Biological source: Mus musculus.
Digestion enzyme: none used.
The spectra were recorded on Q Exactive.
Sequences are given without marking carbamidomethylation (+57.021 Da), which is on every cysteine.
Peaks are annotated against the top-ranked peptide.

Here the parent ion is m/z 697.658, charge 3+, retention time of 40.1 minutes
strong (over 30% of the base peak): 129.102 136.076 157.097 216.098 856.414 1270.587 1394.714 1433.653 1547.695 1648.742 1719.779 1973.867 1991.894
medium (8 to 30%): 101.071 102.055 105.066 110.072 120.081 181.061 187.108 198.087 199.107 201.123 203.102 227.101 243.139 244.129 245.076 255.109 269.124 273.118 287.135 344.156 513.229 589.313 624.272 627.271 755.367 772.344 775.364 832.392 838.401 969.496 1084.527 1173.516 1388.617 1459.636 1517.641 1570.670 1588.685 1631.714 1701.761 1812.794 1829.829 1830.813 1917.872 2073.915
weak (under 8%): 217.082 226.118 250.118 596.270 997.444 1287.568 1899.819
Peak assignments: 513.229 y4 | 627.271 y5 +N | 755.367 y6 +K | 856.414 y7 +T | 969.496 y8 +L | 1084.527 y9 +D | 1270.587 y11 +GE | 1433.653 y12 +Y | 1547.695 y13 +N | 1648.742 y14 +T | 1719.779 y15 +A | 1991.894 y18 +GSQ | 157.097 b2 +VG | 244.129 b3 +S | 1830.813 b17 | 838.401 y7-18 | 1631.714 y14-17 | 1701.761 y15-18 | 1829.829 y16-18 | 1973.867 y18-18 | 226.118 b3-18 | 129.102 a2 | 198.087 int(SQ-18) | 216.098 int(SQ) | 217.082 int(ED-28) | 245.076 int(ED) | 255.109 int(GSQ-18) | 269.124 int(SQA-18) | 273.118 int(GSQ) | 287.135 int(SQA) | 344.156 int(GSQA) | 101.071 imm Q | 102.055 imm E | 110.072 imm H | 136.076 imm Y
Likeliest peptide: VGSQATNYGEDLTKNHDEL
Confidence: 0.99
Next best: none in contention
PTMs: none
Elemental formula: C87H135N25O35
Calculated monoisotopic mass: 2089.9552 Da
Matched intensity: 71%
Backbone bonds with an ion: 15 of 18
Protein's organism: Mus musculus
Neutral mass: 2089.952 Da
Residues whose order the peaks leave open: G9-E10, H16-D17, E18-L19